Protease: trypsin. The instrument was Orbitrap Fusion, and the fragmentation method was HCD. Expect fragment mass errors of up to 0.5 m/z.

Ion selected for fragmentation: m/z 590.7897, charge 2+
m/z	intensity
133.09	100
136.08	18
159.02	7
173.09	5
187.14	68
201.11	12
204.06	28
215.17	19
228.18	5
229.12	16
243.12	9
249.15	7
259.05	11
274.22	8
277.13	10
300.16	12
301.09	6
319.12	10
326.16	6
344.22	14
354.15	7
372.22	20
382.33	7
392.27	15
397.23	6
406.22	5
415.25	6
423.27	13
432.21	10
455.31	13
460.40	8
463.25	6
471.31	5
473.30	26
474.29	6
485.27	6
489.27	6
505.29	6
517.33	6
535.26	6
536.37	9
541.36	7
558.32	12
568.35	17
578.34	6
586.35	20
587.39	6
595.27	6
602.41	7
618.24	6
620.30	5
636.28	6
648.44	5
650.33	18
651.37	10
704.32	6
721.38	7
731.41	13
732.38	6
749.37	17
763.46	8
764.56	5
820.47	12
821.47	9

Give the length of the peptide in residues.
10 amino acid residues.

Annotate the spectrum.
133.09 (y1 +N), 204.06 (y2 +A), 319.12 (y3 +D), 432.21 (y4 +L), 595.27 (y5 +Y), 215.17 (b2 +TL), 344.22 (b3 +E), 473.30 (b4 +E), 586.35 (b5 +L), 749.37 (b6 +Y), 415.25 (y4-NH3), 578.34 (y5-NH3), 326.16 (b3-H2O), 455.31 (b4-H2O), 568.35 (b5-H2O), 731.41 (b6-H2O), 187.14 (a2), 558.32 (a5), 721.38 (a6), 136.08 (imm. Y), 474.29 (b4 13C), 587.39 (b5 13C), 732.38 (b6-H2O 13C)

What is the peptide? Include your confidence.
TLEELYLDAN (99%)

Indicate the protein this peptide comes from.
Erbin (ERBIN, Q96RT1), residues 47 to 56; the same sequence is also encoded elsewhere (other genes: 1).

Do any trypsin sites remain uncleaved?
None.

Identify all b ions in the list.
b2, b3, b4, b5 and b6.